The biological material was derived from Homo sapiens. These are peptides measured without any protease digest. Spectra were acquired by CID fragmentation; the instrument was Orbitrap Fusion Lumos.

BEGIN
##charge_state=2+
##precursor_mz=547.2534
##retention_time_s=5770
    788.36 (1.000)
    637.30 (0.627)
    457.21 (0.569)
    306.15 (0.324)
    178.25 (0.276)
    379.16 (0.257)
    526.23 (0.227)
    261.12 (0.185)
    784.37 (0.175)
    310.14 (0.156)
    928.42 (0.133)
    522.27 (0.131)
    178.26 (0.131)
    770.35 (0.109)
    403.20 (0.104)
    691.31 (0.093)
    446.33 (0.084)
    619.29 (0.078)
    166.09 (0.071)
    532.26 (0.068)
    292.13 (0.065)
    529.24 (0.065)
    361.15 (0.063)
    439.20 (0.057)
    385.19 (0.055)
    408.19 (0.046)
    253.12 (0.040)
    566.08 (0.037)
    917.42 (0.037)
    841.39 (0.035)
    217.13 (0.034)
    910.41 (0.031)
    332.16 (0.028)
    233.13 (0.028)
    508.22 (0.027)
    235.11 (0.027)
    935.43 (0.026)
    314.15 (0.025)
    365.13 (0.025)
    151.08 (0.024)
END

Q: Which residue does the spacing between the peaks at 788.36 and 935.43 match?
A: Difference 147.07, in line with phenylalanine (F) (residue mass 147.07).

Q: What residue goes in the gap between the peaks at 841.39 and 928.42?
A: The distance between the peaks is 87.03, which fits the residue mass of serine (S), 87.03.

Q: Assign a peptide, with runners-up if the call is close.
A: SAFPFSFGSF
Confidence in the match: confident, 99%

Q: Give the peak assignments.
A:
* 166.09 = y1
* 253.12 = y2
* 310.14 = y3
* 457.21 = y4
* 691.31 = y6
* 788.36 = y7
* 935.43 = y8
* 306.15 = b3
* 403.20 = b4
* 637.30 = b6
* 784.37 = b7
* 841.39 = b8
* 928.42 = b9
* 235.11 = y2-H2O
* 292.13 = y3-H2O
* 439.20 = y4-H2O
* 526.23 = y5-H2O
* 770.35 = y7-H2O
* 917.42 = y8-H2O
* 385.19 = b4-H2O
* 532.26 = b5-H2O
* 619.29 = b6-H2O
* 910.41 = b9-H2O
* 314.15 = internal PFS-H2O
* 332.16 = internal PFS
* 379.16 = internal SFGS

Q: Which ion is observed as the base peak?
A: That peak, m/z 788.36, is y7: the last 7 residues (PFSFGSF), charge 1+.

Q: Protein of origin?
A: Hairy/enhancer-of-split related with YRPW motif protein 1 (HEY1, Q9Y5J3), residues 262 to 271.

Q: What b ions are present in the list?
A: b3, b4, b6, b7, b8 and b9.